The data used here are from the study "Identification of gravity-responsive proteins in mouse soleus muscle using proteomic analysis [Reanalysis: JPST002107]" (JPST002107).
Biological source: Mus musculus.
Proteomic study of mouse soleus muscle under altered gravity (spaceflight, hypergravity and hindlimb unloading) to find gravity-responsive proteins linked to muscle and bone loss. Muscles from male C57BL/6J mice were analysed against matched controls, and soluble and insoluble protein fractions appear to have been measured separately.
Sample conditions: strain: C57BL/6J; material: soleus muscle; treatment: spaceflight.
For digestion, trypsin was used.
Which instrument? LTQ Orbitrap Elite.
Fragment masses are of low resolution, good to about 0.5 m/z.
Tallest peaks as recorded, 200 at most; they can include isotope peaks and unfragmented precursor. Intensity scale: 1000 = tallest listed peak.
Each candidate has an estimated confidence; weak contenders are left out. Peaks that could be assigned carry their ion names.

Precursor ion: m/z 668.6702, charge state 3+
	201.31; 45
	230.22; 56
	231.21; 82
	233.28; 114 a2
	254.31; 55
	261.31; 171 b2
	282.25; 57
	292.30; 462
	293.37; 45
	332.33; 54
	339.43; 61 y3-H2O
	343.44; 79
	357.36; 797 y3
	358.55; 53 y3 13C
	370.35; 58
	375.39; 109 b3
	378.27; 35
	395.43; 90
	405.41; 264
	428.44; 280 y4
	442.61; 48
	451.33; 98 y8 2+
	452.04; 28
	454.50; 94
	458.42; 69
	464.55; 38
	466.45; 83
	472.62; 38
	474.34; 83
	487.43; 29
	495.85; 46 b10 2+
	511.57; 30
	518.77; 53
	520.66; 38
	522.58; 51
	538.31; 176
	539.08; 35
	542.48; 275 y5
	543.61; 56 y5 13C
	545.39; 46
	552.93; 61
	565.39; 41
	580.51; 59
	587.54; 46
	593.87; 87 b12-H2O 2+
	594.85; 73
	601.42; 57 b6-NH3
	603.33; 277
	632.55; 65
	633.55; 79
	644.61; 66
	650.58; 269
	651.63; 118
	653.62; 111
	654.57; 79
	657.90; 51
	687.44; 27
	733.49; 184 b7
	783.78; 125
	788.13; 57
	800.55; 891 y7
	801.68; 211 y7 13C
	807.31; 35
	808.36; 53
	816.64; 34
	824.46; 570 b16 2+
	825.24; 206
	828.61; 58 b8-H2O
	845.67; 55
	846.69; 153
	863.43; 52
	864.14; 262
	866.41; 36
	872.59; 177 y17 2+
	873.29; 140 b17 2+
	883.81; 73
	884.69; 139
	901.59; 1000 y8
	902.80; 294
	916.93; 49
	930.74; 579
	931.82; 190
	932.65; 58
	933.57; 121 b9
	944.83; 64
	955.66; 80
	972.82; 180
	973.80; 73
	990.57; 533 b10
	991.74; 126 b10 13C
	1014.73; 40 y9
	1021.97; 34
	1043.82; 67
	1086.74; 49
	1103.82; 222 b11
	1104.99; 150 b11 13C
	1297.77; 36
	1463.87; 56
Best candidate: IFNS[Formyl]GADLSGITEENAPLK (about even) / [Formyl]-IFNSGADLSGITEENAPLK (less likely) / IFNSGADLS[Formyl]GITEENAPLK (less likely)
Positional isomers that this scan does not fully resolve.
Protein match: Alpha-1-antitrypsin 1-5 (Serpina1e, Q00898) | Protein positions: 329-347 | Neutral mass: 2002.989 Da